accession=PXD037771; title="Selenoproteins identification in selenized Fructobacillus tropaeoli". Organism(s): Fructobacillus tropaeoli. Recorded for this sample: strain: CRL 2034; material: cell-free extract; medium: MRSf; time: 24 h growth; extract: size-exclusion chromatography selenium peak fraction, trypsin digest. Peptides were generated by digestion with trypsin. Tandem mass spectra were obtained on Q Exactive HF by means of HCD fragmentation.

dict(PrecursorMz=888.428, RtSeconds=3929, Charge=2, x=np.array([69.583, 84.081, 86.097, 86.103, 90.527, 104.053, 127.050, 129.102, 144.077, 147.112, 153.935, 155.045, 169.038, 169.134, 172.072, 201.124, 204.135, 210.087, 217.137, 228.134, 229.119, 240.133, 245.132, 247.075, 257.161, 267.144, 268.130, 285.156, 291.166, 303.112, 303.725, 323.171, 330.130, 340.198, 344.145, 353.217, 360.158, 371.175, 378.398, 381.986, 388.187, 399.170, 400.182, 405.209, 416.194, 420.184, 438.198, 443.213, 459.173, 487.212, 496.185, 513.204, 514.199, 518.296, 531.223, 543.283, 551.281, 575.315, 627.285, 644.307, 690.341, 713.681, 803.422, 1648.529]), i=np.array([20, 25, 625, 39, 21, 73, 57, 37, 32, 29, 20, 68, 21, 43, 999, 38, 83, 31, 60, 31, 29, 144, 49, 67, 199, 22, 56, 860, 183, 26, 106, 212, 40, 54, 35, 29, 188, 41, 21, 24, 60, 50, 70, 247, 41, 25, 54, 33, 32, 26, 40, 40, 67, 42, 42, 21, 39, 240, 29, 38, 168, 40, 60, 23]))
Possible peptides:
1. GNLMDIDDVIDGLNSGK (99%)
Formula: C73H122N20O29S
Share of listed intensity explained: 81%
Cleavages seen: 13 of 16
Protein's organism: Fructobacillus tropaeoli
Observed mass: 1774.841 Da
Order not fixed by the main ion series: G1-N2, D7-V9
Assignments:
  84.081 K-NH3 immonium
  86.097 L/I immonium
  104.053 M immonium
  129.102 y1-H2O
  144.077 a2
  147.112 y1
  155.045 b2-NH3
  172.072 b2
  201.124 int(DI-CO)
  204.135 y2
  217.137 int(LM-CO)
  228.134 int(NL)
  229.119 int(DI)
  245.132 int(LM)
  247.075 int(MD)
  257.161 a3
  267.144 b3-H2O
  268.130 b3-NH3
  285.156 b3
  291.166 y3
  330.130 int(DDV)
  344.145 int(DID)
  360.158 int(LMD)
  388.187 y4-NH3
  399.170 b4-NH3
  400.182 int(DGLN)
  405.209 y4
  416.194 b4
  443.213 int(IDDV)
  459.173 int(DIDD)
  514.199 b5-NH3
  518.296 y5
  531.223 b5
  575.315 y6
  627.285 b6-NH3
  644.307 b6
  690.341 y7
  803.422 y8